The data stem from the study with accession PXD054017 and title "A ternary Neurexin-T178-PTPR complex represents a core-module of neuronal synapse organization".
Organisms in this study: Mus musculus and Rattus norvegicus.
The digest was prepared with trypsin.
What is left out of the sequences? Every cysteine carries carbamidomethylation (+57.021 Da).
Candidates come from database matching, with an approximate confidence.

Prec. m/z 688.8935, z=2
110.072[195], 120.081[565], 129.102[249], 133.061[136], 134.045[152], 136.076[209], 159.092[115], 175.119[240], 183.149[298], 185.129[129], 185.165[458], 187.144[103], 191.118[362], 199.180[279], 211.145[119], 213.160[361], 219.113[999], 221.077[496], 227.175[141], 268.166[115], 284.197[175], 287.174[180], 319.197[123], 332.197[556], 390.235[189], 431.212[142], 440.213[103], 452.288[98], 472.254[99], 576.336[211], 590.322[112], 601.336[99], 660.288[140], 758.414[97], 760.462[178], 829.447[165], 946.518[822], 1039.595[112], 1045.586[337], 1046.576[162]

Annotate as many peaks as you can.
319.197  y3+ +ATK
390.235  y4+ +A
576.336  y6+ +SV
760.462  y8+ +AL
946.518  y10+ +GE
1045.586  y11+ +V
219.113  b2+ +FA
332.197  b3+ +L
129.102  y1-H2O+
191.118  a2+
185.129  int(AL)
185.165  int(LV-CO)
213.160  int(LV)
284.197  int(ALV)
120.081  imm F

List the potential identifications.
1. FALVGEALSVAATK (confidence 0.99)